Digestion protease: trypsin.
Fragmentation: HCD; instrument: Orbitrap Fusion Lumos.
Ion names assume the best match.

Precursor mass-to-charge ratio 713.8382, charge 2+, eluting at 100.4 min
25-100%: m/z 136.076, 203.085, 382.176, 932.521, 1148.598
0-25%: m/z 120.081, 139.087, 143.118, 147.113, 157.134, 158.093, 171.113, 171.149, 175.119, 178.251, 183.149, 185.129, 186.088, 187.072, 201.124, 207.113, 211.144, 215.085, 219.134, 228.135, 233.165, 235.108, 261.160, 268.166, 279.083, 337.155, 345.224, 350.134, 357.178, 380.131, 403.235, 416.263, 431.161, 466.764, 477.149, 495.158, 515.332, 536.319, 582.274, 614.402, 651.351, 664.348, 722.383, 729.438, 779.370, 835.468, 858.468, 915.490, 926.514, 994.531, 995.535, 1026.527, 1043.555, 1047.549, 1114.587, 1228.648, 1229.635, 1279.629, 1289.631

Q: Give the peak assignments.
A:
y1 +R	175.12
y4 +FLT	536.32
y5 +D	651.35
y6 +A	722.38
y7 +I	835.47
y8 +P	932.52
y8(2+)	466.76
y9 +D	1047.55
y10 +T	1148.60
y11 +M	1279.63
b2 +M[Oxidation]M	279.08
b3 +T	380.13
b4 +D	495.16
y1-17	158.09
y8-17	915.49
b2-64	215.09
b4-64	431.16
b4-18	477.15
IA-28 internal	157.13
PI-28 internal	183.15
IA internal	185.13
AD internal	187.07
PI internal	211.14
FL-28 internal	233.17
FL internal	261.16
imm F	120.08

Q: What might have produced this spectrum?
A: M[Oxidation]MTDPIADFLTR
Confidence: 85%
Runners-up: MM[Oxidation]TDPIADFLTR [15%]
These differ only in where the modification sits.

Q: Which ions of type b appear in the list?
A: b2, b3 and b4.

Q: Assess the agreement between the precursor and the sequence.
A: From the calculated m/z, 713.8389, an error of -1.0 ppm follows.